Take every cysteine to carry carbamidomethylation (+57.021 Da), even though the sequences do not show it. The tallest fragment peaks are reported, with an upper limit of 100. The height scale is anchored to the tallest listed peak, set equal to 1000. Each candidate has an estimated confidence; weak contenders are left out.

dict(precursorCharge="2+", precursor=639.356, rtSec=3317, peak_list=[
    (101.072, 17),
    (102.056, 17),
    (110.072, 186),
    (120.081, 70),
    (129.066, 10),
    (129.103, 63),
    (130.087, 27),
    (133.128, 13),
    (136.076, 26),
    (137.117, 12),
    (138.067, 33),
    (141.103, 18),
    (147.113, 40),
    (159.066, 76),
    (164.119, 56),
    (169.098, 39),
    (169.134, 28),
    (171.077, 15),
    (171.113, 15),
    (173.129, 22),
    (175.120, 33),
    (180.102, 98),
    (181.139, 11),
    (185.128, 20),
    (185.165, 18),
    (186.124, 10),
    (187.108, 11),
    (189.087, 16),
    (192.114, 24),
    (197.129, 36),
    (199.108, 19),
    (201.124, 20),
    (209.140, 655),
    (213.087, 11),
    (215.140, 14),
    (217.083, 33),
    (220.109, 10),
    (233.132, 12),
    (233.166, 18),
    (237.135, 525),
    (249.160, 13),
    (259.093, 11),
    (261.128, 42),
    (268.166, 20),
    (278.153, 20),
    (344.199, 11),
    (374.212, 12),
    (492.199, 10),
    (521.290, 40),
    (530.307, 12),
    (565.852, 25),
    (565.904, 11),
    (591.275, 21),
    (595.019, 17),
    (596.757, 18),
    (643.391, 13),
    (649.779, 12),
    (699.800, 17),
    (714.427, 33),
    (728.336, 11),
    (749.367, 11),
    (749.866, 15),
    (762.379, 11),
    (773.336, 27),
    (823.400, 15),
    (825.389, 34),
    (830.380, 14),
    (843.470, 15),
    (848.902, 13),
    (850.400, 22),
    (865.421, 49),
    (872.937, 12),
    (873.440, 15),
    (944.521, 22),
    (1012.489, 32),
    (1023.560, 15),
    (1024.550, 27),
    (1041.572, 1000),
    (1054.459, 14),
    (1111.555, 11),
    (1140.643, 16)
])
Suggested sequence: HVPTEALQNLR (confident)
Elemental formula: C55H92N18O17; Calculated monoisotopic mass: 1276.6888 Da; Explained intensity: 66%; From protein: Leucine-rich repeat-containing G-protein coupled receptor 5 (LGR5, O75473); Organism: Homo sapiens; Measured neutral mass: 1276.697 Da
Peaks accounted for: 101.072 imm Q, 102.056 imm E, 110.072 imm H, 169.134 int. VP-28, 171.113 int. PT-28, 175.120 y1, 185.128 int. AL, 197.129 int. VP, 199.108 int. PT, 209.140 a2, 237.135 b2, 521.290 y9^2, 530.307 y4, 643.391 y5, 714.427 y6, 843.470 y7, 944.521 y8, 1023.560 y9-18, 1024.550 y9-17, 1041.572 y9, 1140.643 y10

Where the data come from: Taxon: Homo sapiens. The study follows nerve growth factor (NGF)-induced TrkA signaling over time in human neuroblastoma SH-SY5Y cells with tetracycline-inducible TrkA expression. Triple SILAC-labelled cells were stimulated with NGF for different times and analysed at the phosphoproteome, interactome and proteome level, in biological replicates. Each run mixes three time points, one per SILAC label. The sample: strain: SH-SY5Y; material: cells; genotype: tetracycline-inducible TrkA expression, induced; treatment: NGF, unstimulated control (SILAC mix); method: Q Exactive, triple SILAC labelling; extract: TrkA interactome pull-down; silac time points: 0, 5, 10 min. Protease: trypsin. Which fragmentation method? HCD.